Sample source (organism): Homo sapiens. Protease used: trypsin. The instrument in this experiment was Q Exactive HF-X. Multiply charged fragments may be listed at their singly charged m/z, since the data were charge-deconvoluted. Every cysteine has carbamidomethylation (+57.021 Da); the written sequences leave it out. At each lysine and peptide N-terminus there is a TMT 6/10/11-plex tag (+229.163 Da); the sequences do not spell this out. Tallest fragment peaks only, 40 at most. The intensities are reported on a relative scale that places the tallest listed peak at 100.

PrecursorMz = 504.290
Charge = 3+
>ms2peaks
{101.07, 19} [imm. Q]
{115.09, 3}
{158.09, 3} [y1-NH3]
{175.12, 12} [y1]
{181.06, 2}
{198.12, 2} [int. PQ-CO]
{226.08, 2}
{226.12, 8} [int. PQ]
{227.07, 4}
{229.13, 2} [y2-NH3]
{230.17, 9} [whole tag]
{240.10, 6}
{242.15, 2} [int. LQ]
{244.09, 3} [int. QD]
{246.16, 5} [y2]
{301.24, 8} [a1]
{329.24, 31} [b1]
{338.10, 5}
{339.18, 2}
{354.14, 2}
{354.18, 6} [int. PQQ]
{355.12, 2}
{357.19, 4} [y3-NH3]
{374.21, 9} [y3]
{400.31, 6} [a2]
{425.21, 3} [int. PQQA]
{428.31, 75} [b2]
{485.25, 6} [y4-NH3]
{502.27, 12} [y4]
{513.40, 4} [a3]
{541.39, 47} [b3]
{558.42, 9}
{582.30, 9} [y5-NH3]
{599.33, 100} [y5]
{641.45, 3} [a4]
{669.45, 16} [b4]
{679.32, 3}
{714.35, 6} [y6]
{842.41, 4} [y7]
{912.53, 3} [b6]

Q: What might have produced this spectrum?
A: VVLQQDPQQAR (99%)

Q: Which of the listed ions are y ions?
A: y1, y2, y3, y4, y5, y6 and y7.

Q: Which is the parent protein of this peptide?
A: Periplakin (PPL, O60437), residues 1447 to 1457.

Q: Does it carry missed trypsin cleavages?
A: There are none.